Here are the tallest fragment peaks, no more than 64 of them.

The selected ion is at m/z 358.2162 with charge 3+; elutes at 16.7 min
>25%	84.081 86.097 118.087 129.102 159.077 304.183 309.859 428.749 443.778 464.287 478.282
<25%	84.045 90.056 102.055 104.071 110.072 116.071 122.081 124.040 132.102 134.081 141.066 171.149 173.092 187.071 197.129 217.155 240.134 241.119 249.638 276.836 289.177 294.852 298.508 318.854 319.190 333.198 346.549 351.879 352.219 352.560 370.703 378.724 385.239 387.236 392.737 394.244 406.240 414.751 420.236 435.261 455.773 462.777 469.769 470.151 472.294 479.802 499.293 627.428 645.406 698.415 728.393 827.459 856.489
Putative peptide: KEKNKEVVV (probable, 90%)
Modifications: none
Elemental formula: C47H85N13O15
Theoretical neutral mass: 1071.6288 Da
Share of listed intensity explained: 35%
Backbone bonds with an ion: 2 of 8
Protein: PAS domain-containing serine/threonine-protein kinase (PASK, Q96RG2)
Neutral mass: 1071.627 Da
Residues the ladder does not order: K1-V7
Labelled peaks: {"immonium K-NH3": 84.081, "y1": 118.087, "b8 2+": 478.282, "b7 2+": 428.749, "b7-NH3 2+": 420.236, "b8-NH3 2+": 469.769, "immonium E-H2O": 84.045, "immonium E": 102.055, "b2-H2O": 240.134, "b2-NH3": 241.119, "y2": 217.155, "b7": 856.489, "b6-NH3 2+": 370.703}

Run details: The sample was prepared from Homo sapiens. Experimental condition: strain: HMy2.C1R transfected with HLA-B*40:02; material: B lymphoblastoid cells; extract: HLA class I-bound peptides (W6/32 immunoaffinity, acid elution). The workflow contained no protease digestion step. MS/MS on Q Exactive, fragmentation by HCD.